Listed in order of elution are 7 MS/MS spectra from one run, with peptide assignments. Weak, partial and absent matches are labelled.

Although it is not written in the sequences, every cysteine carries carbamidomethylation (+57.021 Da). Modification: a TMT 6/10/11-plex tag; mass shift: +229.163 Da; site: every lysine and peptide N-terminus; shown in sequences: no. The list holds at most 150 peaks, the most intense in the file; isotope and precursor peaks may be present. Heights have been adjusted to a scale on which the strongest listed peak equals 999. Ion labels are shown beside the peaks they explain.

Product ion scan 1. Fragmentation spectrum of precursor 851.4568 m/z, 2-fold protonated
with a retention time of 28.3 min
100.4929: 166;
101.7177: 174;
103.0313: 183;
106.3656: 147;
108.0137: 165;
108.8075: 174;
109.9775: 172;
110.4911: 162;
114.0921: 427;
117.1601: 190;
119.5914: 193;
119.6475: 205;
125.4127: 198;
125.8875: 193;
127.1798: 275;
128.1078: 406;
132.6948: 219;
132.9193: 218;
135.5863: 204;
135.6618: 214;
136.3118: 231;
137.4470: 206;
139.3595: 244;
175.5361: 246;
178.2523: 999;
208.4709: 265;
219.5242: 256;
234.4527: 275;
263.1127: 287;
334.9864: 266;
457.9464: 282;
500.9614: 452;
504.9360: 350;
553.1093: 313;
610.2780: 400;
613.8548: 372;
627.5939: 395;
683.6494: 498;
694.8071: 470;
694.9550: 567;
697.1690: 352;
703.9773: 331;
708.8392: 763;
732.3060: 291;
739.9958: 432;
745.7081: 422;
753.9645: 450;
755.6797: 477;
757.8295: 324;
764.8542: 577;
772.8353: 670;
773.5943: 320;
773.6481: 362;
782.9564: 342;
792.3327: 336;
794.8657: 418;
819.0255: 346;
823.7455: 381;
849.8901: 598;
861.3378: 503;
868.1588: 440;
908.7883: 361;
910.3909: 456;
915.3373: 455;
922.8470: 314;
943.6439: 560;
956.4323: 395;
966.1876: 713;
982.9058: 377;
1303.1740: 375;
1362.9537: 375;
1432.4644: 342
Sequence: no confident match

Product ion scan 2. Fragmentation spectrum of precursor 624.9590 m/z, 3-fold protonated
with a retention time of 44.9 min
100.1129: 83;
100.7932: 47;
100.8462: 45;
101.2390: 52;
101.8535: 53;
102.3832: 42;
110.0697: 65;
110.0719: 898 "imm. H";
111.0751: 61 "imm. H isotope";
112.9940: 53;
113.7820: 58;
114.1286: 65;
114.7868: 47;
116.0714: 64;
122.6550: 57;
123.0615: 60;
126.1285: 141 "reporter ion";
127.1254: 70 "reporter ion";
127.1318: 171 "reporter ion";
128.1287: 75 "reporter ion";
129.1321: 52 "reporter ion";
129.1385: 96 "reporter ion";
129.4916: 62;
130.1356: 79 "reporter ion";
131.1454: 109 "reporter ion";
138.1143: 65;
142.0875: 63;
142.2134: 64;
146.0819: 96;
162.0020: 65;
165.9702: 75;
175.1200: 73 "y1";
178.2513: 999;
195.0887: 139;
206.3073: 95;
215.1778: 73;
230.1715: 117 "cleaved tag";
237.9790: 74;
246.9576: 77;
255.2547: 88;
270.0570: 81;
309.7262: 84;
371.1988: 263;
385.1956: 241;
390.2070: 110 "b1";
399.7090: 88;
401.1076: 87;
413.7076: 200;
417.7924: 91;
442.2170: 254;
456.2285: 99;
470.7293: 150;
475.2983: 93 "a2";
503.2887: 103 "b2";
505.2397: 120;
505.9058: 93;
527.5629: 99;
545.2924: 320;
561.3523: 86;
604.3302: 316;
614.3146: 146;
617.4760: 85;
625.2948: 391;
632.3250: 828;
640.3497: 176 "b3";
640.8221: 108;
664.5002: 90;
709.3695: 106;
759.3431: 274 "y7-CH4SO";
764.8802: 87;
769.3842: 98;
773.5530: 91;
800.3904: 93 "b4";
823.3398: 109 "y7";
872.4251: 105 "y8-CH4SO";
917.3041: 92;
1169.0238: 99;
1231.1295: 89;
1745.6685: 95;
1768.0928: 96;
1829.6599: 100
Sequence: CLHCHIGSNEM(+15.99)NR - firm

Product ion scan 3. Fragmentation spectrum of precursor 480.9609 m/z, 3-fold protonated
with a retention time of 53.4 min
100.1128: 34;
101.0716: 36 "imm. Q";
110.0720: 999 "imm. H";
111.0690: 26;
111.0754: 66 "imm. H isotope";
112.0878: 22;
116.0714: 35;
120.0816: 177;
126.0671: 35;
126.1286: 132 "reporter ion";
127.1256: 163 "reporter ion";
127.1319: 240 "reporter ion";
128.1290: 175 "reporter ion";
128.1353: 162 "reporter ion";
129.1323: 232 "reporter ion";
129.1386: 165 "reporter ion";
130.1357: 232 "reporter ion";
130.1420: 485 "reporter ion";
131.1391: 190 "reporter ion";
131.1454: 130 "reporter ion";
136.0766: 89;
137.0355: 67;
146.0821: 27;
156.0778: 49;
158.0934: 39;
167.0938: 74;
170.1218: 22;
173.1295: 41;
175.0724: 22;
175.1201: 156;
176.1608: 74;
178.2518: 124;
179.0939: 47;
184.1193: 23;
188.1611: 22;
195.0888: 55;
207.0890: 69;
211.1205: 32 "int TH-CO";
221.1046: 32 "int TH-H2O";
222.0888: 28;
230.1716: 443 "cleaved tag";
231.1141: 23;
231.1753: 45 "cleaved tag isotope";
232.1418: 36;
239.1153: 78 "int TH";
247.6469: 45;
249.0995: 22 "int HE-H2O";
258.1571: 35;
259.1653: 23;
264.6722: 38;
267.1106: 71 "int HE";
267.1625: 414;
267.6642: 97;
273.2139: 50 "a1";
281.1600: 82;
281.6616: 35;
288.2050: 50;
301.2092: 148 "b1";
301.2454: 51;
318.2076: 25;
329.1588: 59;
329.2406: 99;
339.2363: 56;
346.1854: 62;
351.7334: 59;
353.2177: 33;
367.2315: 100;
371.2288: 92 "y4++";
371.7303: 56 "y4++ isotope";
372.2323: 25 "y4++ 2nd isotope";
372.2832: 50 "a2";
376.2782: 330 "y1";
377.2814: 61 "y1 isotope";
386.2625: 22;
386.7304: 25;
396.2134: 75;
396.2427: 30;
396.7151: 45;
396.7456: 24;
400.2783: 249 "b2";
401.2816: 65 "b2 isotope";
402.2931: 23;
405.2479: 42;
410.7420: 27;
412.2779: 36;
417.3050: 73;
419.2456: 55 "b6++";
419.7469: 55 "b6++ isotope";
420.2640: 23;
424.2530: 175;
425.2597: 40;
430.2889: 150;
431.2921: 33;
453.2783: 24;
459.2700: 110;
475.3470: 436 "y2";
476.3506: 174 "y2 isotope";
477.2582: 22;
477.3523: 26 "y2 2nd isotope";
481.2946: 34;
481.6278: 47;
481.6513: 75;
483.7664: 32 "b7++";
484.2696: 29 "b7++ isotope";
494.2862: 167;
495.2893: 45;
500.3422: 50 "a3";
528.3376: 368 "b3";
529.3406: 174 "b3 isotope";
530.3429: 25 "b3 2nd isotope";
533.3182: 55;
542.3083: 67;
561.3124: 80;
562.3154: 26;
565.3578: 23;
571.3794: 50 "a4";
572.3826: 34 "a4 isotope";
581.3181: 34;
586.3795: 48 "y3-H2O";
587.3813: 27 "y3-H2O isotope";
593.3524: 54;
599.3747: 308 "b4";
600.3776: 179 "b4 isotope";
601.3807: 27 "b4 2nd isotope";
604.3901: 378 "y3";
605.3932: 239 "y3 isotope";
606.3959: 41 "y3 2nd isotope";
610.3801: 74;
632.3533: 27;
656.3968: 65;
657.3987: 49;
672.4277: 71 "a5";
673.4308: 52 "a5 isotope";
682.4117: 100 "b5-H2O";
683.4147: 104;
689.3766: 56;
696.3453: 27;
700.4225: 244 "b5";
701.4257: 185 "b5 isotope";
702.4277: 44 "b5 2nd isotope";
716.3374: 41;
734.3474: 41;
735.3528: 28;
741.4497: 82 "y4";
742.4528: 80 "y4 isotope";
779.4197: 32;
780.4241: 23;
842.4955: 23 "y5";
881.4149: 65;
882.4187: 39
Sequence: AVQATHEVK - firm

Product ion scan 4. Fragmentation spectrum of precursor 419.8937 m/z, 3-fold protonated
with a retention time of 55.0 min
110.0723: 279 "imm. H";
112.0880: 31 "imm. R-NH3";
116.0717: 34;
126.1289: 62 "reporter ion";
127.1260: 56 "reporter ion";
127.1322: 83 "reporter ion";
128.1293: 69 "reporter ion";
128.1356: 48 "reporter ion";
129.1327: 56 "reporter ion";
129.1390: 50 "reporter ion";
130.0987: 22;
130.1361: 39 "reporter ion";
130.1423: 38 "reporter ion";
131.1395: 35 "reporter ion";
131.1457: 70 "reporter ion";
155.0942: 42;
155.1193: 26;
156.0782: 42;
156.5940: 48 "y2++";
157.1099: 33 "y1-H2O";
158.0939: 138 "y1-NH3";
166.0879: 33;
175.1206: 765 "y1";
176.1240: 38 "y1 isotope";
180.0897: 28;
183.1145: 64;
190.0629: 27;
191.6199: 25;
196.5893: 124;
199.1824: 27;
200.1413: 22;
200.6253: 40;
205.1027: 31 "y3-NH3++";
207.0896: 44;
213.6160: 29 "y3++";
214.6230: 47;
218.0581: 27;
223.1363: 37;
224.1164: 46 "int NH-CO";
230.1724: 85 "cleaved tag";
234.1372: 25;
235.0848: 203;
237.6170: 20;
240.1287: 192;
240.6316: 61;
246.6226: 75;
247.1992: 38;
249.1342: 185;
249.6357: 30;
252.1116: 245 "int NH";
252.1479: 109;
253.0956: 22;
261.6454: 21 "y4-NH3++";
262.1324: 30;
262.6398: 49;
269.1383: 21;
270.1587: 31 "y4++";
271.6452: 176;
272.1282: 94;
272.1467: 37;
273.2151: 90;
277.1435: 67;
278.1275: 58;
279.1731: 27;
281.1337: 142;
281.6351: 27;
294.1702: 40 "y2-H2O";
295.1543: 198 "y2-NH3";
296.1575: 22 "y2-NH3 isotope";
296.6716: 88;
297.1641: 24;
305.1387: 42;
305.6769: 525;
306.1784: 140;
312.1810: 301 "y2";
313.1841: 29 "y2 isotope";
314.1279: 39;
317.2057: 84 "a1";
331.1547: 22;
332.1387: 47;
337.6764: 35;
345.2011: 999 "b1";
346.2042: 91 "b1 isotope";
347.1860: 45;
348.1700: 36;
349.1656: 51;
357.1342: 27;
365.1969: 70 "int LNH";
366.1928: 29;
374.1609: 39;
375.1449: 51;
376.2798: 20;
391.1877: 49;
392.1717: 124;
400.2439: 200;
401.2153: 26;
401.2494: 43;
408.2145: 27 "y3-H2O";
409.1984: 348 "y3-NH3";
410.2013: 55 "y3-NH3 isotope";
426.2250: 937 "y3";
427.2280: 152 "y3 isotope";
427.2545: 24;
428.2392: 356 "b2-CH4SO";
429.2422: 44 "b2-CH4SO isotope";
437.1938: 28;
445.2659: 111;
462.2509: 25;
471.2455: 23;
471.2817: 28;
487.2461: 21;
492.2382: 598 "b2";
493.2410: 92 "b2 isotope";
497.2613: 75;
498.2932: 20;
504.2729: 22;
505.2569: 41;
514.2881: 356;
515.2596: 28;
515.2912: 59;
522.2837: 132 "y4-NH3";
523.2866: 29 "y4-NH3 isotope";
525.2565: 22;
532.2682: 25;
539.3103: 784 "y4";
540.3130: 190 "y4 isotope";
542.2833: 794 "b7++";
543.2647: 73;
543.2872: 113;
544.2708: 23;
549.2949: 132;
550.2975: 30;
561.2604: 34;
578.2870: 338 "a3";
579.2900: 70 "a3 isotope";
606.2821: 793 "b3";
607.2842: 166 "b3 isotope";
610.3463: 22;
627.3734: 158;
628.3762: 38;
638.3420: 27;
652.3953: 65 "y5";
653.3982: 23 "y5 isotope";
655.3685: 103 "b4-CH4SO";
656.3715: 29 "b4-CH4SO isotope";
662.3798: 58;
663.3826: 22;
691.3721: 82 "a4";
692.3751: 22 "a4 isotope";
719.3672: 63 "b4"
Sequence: DM(+15.99)NLLNHR - firm

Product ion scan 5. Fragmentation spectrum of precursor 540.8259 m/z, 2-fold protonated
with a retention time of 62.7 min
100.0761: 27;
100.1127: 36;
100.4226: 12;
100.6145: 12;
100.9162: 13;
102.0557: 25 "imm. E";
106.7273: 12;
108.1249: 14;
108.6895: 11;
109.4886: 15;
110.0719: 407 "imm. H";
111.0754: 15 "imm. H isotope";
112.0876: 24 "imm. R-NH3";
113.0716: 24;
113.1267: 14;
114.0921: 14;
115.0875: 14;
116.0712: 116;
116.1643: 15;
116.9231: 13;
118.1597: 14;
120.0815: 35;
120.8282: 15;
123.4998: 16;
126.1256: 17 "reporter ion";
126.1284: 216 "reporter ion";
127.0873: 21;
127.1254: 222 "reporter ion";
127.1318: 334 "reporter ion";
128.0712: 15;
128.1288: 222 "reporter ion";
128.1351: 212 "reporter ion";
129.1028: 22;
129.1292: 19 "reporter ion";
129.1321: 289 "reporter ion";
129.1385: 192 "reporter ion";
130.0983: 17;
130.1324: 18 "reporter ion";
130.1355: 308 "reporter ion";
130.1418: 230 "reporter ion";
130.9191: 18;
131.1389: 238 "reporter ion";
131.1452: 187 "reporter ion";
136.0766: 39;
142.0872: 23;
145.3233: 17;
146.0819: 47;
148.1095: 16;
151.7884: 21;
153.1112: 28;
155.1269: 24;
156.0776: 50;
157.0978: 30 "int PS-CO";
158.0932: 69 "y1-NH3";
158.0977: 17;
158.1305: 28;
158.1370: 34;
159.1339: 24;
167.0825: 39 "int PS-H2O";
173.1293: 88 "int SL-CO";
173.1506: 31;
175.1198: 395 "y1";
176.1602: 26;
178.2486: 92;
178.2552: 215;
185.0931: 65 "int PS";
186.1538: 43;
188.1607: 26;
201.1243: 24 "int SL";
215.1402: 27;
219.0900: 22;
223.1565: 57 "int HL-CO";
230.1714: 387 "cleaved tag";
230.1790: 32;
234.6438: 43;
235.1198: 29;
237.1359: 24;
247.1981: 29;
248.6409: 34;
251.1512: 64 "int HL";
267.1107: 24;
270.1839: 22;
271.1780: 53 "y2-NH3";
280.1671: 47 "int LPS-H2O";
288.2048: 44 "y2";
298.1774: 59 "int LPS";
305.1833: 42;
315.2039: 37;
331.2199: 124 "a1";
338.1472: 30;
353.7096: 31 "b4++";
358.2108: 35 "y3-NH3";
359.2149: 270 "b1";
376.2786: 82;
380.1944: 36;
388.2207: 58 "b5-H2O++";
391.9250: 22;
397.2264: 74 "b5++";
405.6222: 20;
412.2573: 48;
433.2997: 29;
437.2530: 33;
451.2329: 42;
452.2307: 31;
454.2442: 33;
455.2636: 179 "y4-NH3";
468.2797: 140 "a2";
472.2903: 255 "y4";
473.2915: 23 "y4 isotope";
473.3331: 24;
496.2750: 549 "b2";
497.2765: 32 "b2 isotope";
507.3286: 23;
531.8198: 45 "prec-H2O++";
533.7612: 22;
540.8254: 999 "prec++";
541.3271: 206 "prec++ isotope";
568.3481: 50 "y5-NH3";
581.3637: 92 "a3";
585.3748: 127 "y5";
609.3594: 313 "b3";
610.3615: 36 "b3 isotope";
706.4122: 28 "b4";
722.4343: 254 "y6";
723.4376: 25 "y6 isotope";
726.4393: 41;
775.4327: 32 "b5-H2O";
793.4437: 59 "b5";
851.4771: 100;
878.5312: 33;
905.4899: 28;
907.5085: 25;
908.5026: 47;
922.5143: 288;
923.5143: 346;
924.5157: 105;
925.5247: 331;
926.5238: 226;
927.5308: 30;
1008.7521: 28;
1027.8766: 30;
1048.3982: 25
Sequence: EHLPSLR - firm

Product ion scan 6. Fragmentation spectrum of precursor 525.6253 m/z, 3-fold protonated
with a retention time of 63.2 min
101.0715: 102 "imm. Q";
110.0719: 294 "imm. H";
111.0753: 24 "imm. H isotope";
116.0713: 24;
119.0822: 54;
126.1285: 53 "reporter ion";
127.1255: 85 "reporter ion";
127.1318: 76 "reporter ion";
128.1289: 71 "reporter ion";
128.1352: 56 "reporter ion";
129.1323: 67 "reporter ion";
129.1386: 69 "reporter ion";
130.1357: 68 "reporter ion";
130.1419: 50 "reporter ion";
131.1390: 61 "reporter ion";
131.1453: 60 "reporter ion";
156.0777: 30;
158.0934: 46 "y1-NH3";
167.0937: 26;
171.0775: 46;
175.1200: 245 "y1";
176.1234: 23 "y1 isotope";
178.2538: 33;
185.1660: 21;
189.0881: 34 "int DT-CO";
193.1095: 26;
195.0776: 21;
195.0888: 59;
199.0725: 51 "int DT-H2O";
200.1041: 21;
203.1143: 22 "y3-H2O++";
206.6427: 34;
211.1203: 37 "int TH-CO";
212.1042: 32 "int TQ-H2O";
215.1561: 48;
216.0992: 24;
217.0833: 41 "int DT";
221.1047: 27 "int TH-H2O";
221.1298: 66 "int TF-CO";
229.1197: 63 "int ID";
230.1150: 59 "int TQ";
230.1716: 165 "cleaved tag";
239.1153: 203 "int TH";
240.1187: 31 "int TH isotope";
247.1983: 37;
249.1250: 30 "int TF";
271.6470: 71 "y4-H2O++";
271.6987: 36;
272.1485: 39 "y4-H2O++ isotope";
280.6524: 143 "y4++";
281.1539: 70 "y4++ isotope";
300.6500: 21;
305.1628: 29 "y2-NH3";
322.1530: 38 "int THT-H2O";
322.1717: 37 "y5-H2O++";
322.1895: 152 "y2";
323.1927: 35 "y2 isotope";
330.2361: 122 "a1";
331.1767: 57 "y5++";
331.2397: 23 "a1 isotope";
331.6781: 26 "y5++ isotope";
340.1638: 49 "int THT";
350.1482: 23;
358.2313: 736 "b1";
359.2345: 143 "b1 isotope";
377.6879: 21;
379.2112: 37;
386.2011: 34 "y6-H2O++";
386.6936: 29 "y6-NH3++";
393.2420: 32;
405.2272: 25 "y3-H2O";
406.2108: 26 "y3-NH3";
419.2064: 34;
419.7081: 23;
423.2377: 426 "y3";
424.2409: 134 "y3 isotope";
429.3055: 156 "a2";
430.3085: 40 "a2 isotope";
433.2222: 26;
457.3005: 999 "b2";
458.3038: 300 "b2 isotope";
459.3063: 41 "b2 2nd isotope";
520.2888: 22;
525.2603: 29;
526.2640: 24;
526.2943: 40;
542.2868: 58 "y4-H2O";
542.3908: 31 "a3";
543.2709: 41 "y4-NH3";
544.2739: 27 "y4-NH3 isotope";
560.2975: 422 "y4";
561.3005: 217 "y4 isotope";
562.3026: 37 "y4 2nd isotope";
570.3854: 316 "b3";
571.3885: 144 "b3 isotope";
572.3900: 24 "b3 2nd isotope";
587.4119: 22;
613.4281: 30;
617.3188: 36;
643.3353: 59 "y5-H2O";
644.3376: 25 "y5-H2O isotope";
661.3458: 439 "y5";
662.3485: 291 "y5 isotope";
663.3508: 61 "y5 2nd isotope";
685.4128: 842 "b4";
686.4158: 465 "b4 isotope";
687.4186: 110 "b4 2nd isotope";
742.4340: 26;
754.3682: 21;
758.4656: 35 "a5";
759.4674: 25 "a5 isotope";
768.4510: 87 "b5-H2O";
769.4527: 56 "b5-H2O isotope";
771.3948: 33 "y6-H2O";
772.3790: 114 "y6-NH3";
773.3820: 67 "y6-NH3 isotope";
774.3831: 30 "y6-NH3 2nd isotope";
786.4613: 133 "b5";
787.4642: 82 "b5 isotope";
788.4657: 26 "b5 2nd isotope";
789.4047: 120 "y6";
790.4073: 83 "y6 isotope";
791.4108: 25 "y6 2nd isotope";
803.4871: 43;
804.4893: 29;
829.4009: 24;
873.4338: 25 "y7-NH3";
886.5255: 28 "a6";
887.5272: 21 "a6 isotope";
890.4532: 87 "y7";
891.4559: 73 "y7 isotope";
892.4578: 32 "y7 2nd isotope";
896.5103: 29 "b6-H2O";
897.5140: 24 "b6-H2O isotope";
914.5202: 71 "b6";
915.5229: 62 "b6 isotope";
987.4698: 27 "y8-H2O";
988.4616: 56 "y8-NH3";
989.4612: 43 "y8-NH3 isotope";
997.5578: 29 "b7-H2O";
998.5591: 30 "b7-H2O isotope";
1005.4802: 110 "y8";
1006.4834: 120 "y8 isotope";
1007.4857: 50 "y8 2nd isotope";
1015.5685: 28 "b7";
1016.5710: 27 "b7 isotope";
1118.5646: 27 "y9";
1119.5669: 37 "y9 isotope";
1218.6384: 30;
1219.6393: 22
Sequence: QVIDTQTHTFR - firm

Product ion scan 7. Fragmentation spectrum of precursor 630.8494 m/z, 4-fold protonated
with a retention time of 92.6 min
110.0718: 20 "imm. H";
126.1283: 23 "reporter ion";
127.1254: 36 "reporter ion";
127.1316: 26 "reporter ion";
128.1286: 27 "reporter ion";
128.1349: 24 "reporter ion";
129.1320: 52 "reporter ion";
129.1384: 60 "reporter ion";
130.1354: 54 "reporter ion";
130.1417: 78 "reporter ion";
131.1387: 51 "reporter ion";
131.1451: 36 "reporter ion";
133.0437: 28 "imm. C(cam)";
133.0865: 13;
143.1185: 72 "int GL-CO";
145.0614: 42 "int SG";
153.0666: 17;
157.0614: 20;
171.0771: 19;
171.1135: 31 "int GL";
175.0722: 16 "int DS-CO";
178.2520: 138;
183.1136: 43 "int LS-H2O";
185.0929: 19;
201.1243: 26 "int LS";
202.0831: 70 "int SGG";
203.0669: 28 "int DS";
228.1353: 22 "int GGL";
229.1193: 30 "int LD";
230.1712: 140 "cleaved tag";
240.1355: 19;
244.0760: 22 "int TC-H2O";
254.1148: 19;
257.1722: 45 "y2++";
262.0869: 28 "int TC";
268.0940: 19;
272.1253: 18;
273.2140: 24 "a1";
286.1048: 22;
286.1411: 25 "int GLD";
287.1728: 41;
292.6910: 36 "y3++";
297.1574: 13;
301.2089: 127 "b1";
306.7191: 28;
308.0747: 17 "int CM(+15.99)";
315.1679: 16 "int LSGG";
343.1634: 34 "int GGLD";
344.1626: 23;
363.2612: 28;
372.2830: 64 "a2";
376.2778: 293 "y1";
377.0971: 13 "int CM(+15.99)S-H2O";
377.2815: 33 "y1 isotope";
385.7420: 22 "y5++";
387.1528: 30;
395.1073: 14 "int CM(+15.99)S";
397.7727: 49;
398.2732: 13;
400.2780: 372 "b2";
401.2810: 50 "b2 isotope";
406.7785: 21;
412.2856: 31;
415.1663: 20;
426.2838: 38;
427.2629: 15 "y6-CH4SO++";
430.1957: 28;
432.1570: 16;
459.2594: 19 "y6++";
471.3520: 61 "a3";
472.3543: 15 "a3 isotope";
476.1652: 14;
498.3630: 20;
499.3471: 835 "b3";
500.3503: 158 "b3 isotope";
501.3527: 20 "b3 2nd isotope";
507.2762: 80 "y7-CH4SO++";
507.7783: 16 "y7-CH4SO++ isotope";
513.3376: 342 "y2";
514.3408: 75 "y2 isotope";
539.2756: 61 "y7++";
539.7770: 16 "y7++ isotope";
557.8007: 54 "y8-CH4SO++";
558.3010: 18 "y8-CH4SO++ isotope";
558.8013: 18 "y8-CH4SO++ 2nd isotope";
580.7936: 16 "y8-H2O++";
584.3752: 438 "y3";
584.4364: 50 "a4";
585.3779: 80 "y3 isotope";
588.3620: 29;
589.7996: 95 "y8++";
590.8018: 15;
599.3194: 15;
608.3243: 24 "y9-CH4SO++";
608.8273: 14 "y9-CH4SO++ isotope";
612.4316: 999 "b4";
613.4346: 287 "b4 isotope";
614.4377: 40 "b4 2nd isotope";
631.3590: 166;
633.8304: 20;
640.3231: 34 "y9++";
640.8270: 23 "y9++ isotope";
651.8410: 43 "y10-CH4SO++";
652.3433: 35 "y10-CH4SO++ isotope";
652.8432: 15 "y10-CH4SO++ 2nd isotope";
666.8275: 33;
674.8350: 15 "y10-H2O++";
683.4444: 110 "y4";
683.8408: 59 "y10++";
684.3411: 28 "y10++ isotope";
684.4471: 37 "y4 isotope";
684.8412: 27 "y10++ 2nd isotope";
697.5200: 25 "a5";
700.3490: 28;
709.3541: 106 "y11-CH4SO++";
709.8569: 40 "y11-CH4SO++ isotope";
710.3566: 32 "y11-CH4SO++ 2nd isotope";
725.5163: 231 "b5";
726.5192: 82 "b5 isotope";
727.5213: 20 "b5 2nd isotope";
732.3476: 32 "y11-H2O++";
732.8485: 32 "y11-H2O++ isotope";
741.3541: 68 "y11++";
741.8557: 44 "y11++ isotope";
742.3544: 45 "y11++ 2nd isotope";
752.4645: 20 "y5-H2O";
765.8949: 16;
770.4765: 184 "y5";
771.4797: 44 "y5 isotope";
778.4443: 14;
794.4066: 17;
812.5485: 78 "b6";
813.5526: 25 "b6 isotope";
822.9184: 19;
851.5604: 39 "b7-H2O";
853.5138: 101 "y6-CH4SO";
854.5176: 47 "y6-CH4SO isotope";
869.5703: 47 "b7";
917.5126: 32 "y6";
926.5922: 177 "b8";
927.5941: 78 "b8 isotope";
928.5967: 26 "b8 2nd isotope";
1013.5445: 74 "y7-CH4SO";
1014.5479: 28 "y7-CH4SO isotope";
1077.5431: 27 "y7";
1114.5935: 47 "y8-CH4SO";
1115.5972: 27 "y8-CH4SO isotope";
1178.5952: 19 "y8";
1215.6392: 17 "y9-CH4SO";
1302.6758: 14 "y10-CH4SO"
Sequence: AVVLLSGGLDSTTCM(+15.99)SVAHK - firm

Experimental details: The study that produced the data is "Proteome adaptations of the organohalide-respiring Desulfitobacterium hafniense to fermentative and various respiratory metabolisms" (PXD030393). The sample is from Desulfitobacterium hafniense DCB-2. Conditions of this sample: strain: DCB-2; material: cells; extract: OFF-Gel peptide fraction; fraction: 10. Protease used: trypsin. The spectra come from Orbitrap Fusion Lumos, and fragmentation was by HCD.